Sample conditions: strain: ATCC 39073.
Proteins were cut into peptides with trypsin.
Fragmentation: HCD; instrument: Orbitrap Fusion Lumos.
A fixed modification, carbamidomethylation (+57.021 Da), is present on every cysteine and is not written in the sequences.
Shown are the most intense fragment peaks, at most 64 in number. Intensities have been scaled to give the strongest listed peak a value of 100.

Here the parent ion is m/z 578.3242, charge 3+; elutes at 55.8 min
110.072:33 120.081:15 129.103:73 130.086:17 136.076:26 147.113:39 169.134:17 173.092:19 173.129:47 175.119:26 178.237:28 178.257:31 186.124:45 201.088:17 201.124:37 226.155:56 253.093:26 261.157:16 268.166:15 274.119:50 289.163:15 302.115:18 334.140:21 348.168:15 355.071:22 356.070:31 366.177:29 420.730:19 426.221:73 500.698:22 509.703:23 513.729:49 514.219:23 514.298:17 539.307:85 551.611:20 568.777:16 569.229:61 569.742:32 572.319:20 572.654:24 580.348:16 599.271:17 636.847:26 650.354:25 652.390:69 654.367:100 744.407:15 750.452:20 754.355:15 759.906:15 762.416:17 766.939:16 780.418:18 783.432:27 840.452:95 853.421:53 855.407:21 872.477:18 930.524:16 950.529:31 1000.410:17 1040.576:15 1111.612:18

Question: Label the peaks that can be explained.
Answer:
Imm-H 110.072
a2 173.092
y1 175.119
b2 201.088
internal PVA 268.166
y2 289.163
y7(2+) 420.730
y3 426.221
y4 539.307
precursor-H2O(3+) 572.319
precursor-NH3(3+) 572.654
internal PKPVAS 580.348
y5 652.390
b13(2+) 654.367
b8-H2O 762.416
y14(2+) 766.939
b8 780.418
y6 783.432
y7 840.452
b10 950.529
y9 1040.576
y10 1111.612

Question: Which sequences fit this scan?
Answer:
- EAPKPVASLGMLIHNR [firm, 99%]